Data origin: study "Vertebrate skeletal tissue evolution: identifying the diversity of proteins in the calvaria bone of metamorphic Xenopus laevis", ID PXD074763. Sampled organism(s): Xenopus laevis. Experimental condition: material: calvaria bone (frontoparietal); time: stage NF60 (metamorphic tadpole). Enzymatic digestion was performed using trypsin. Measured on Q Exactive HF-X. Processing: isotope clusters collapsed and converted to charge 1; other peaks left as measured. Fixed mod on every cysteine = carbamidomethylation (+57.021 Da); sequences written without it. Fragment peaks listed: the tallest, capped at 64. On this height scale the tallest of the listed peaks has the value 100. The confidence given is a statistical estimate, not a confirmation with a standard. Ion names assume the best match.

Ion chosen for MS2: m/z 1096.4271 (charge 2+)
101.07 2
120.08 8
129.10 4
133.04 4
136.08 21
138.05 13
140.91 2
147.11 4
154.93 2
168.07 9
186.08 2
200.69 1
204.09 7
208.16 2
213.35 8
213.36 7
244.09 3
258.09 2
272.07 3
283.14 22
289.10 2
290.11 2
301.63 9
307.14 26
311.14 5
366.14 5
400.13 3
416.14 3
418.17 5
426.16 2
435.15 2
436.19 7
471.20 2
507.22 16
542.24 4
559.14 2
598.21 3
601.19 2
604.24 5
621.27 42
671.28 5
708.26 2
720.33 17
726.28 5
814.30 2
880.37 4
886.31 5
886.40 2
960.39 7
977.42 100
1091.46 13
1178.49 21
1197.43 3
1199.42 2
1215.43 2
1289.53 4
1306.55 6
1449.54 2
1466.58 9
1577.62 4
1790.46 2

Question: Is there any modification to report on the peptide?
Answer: The answer is no.

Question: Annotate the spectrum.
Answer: 977.42 -> y8, 621.27 -> y5, 307.14 -> y2, 283.14 -> a2, 136.08 -> Y immonium, 1178.49 -> y10, 720.33 -> y6, 507.22 -> y4, 1091.46 -> y9, 1466.58 -> y12, 120.08 -> F immonium, 960.39 -> y8-NH3, 436.19 -> y3, 1306.55 -> y11, 418.17 -> y3-H2O, 726.28 -> b6, 886.31 -> b7, 311.14 -> b2, 604.24 -> y5-NH3, 671.28 -> internal PCVNAE, 880.37 -> y7, 542.24 -> internal PCVNA, 133.04 -> C(cam) immonium, 1577.62 -> y13-NH3, 129.10 -> y1-H2O, 147.11 -> y1, 1289.53 -> y11-NH3, 598.21 -> b5, 416.14 -> internal DGDQ, 244.09 -> internal DQ, 1197.43 -> b10-H2O, 1215.43 -> b10, 708.26 -> b6-H2O, 435.15 -> internal FDGD, 290.11 -> y2-NH3, 101.07 -> Q immonium, 471.20 -> internal NPCV, 426.16 -> b3, 289.10 -> internal QC, 258.09 -> internal PC

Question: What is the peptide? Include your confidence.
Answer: YFDGDQCQSNPCVNAECK
Probability correct: 99%

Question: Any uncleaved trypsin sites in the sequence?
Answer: Zero.